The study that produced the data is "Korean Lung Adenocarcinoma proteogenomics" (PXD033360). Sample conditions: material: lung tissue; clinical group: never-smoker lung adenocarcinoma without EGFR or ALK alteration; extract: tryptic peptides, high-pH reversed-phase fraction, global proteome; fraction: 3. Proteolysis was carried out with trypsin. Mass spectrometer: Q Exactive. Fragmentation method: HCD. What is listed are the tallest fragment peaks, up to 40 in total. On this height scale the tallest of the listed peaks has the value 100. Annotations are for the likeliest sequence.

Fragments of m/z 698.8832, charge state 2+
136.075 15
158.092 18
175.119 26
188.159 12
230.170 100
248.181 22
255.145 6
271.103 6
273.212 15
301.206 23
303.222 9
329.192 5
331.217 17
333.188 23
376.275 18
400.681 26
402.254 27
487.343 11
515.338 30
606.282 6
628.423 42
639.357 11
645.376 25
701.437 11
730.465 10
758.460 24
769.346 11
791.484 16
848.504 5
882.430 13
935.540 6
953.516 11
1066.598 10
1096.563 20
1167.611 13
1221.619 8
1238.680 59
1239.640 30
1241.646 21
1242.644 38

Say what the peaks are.
136.075 Y immonium, 158.092 y1-NH3, 175.119 y1, 230.170 cleaved tag, 273.212 a1, 301.206 b1, 333.188 y3, 402.254 b2, 487.343 a3, 515.338 b3, 606.282 y6, 628.423 b4, 769.346 y7, 791.484 b5, 848.504 b6, 882.430 y8, 935.540 b7, 1096.563 y10

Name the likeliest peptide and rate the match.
{"[TMT6plex]-ATILYGSETGR": "99%"}

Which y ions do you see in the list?
y1, y3, y6, y7, y8 and y10.

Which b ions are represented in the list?
b1, b2, b3, b4, b5, b6 and b7.

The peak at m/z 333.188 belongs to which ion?
The ion y3 accounts for m/z 333.188: the last 3 residues (TGR), charge 1+.

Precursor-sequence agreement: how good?
By calculation the m/z is 698.8853, which means an error of -3.0 ppm.